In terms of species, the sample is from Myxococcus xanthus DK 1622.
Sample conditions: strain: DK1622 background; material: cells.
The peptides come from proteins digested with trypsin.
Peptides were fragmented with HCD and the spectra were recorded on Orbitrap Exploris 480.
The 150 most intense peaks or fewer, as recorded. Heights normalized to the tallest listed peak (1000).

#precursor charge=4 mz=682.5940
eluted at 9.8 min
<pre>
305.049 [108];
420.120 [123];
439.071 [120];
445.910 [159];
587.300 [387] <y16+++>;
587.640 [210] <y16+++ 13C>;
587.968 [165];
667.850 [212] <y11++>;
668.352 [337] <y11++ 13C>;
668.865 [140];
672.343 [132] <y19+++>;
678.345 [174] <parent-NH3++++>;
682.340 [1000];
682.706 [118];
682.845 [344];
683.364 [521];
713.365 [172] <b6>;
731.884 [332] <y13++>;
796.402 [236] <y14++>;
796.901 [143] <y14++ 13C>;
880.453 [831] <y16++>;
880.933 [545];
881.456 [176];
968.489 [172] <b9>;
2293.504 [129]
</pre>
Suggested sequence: AEKQQQPGTPAEGAPQQEQAQRPPR
Confidence in the match: toss-up
Measured neutral mass: 2726.347 Da